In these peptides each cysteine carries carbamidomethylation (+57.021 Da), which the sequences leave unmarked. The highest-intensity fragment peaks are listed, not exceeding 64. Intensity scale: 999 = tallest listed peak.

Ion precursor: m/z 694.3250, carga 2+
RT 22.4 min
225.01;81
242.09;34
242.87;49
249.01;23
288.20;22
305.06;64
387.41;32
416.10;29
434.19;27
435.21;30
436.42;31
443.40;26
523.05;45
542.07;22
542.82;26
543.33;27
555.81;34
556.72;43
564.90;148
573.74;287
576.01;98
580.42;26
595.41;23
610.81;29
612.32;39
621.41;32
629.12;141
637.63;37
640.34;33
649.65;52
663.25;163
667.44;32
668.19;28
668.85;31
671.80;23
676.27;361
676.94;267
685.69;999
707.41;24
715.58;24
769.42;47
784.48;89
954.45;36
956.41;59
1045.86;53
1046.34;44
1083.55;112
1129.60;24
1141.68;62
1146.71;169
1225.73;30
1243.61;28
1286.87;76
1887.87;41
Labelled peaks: 434.19 -> y4, 784.48 -> y7, 1146.71 -> y10, 573.74 -> y10++, 242.09 -> b2, 954.45 -> b8, 1083.55 -> b9, 288.20 -> y3-NH3, 667.44 -> y6-H2O, 1129.60 -> y10-NH3, 564.90 -> y10-H2O++, 629.12 -> y11-H2O++, 225.01 -> b2-NH3, 685.69 -> parent-H2O++
Proposed sequence: LQTTCVNHEGTK
Confidence: 99%
Modifications: only the fixed ones
Intensity explained: 50%
Source protein: Dehydratase domain-containing protein, MaoC-like (dnm_047770, A0A975BNJ6)
Residues: 116-127
Protein's organism: Desulfonema magnum
Observed mass: 1386.635 Da
Order not fixed by the main ion series: L1-Q2, T3-C5, V6-H8, G10-K12

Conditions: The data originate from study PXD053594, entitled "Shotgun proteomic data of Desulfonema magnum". Source species: Desulfonema magnum str. Montpellier. Cell pellets lysed in urea/thiourea buffer, reduced, alkylated, in-solution trypsin digest (1 µg); nanoLC trap-column with 25 cm C18 column, 240 min gradient; captive spray ESI, amaZon speed ETD ion trap, positive mode, top-20 MS/MS. Sample conditions: material: cells; medium: 4-hydroxybenzoate; extract: whole-cell lysate, in-solution tryptic digest (shotgun). Digestion of the proteins employed trypsin. Note that the instrument was Bruker Daltonics amaZon series. Fragment tolerance: 0.5 m/z.